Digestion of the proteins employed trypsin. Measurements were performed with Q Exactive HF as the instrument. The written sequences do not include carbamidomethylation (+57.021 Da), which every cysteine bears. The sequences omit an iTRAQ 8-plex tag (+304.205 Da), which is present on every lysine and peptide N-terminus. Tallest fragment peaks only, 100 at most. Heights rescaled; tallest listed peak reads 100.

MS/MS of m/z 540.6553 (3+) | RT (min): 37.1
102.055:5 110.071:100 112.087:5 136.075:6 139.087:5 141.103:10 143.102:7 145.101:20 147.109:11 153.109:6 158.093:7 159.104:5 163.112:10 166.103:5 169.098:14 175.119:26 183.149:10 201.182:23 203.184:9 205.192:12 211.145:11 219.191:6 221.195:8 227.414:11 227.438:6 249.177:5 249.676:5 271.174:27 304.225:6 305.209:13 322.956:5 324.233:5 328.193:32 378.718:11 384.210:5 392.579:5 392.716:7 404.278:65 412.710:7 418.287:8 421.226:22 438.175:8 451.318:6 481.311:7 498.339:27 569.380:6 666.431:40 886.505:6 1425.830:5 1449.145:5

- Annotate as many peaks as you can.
  175.12 is y1 | 498.34 is y4 | 249.68 is y4++ | 569.38 is y5 | 666.43 is y6 | 404.28 is b1 | 271.17 is b2++ | 328.19 is b3++ | 392.72 is b4++ | 421.23 is b5++ | 158.09 is y1-NH3 | 481.31 is y4-NH3 | 384.21 is b4-NH3++ | 412.71 is b5-NH3++ | 141.10 is internal-PA-CO | 169.10 is internal-PA | 183.15 is internal-LP-CO | 211.15 is internal-LP | 438.18 is internal-HNEG | 102.06 is imm. E | 110.07 is imm. H | 112.09 is imm. R-NH3

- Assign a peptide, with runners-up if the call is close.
  VHNEGLPAPIIR, probability 0.99

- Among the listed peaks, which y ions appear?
  y1, y4, y5 and y6.

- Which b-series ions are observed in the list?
  b1, b2, b3, b4 and b5.